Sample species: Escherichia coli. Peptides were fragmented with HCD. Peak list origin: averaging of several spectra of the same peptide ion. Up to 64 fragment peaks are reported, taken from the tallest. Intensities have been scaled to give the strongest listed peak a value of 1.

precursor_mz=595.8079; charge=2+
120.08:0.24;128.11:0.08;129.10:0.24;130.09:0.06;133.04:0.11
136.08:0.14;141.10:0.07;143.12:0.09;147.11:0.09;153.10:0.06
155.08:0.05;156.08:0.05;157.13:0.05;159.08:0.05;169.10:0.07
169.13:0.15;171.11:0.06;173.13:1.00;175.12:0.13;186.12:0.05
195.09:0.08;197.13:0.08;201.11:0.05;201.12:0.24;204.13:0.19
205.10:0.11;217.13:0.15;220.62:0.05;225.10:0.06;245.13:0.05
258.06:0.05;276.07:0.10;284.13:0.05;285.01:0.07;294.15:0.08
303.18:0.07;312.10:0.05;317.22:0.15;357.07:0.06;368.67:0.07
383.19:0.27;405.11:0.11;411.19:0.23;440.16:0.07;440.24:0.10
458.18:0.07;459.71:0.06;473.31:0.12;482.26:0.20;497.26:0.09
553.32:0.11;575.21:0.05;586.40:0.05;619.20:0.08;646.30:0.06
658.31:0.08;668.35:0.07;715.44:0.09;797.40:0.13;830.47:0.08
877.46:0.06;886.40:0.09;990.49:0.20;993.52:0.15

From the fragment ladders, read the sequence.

The precursor at m/z 595.8079, charge 2+, has a neutral mass of 1189.601 Da.

From a start of water plus a proton (19.018), the y ions read from the C-terminal end:
y1 147.11: +128.09 = K
y2 204.13: +57.02 = G
y3 317.22: +113.09 = L/I
y? 473.31: +156.09 = a gap consistent with R, or G + V
y? 586.40: +113.09 = L/I
y? 715.44: +129.04 = E
y? 830.47: +115.03 = D
y? 990.49: +160.02 = a gap consistent with C + G
Last y -> MH+ (whole peptide): 200.12 = a gap consistent with L/I + S, or T + V

So far the sequence reads [200.12 Da][160.02 Da]DEL[156.09 Da]LGK, with masses in place of the unread parts. Leu and Ile weigh the same, so both are written L.

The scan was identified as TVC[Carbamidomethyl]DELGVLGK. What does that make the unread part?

TV weighs 200.116, for the gap of 200.12.
C[Carbamidomethyl] weighs 160.031, for the gap of 160.02.
GV weighs 156.090, for the gap of 156.09.
Total: 1189.601 Da calculated, 1189.601 Da from the precursor.

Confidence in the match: 99%
Explained peaks:
  173.13 a2
  129.10 y1-18
  201.12 b2
  990.49 y9
  204.13 y2
  317.22 y3
  473.31 y5
  405.11 int(C[Carbamidomethyl]DE)
  133.04 immonium C(cam)
  147.11 y1
  715.44 y7
  830.47 y8
  458.18 b4-18
  130.09 y1-17
  586.40 y6
  186.12 y2-18